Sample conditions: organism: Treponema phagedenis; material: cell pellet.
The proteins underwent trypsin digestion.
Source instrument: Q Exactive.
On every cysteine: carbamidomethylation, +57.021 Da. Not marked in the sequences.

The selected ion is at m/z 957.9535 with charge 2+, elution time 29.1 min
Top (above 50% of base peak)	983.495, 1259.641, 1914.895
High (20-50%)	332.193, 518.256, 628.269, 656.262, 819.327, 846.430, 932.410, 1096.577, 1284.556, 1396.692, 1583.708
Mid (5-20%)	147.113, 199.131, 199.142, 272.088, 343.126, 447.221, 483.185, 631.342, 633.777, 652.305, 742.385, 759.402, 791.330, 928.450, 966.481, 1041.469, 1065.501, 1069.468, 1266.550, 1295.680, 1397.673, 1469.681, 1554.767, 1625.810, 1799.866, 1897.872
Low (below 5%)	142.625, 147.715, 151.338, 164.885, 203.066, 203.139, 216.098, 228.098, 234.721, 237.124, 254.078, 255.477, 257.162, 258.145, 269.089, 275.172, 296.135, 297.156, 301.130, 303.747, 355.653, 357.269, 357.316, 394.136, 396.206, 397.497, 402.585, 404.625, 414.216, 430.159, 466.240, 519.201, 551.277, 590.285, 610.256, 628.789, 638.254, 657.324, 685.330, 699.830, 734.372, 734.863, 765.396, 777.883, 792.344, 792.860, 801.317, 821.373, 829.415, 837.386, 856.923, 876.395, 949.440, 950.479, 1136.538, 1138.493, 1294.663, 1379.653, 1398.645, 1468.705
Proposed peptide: DSSASAHYLHSQIADGQK
ID confidence: very high
Molecular formula: C80H123N25O30; Mass error: +3.0 ppm; Share of listed intensity explained: 80%; Backbone bonds with an ion: 17 of 17; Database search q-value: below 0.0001; Precursor neutral mass: 1913.892 Da; Residues whose order the peaks leave open: none
Peak labels:
1914.895,prec
983.495,y9
1259.641,y11
819.327,b8
1096.577,y10
1284.556,b12
332.193,y3
1583.708,b15
1396.692,y12
932.410,b9
846.430,y8
656.262,b7
518.256,y5
628.269,a7
1069.468,b10
447.221,y4
272.088,b3-H2O
1799.866,y17
791.330,a8
1625.810,y15
631.342,y6
147.113,y1
633.777,b12-H2O++
343.126,b4-H2O
1041.469,a10
1266.550,b12-H2O
1554.767,y14
759.402,y7
258.145,y2-NH3
856.923,y16++
876.395,b17-NH3++
1379.653,b13-H2O
257.162,y2-H2O
1138.493,b11-H2O
777.883,y14++
638.254,b7-H2O
734.372,y13++
466.240,int(LHSQ)
801.317,b8-H2O
430.159,b5-H2O
551.277,int(HYLH)
829.415,y8-NH3
301.130,int(HY)
275.172,y2
414.216,int(HYL)
519.201,b6
296.135,int(SAH)
216.098,int(SQ)
949.440,prec-NH3++
203.066,b2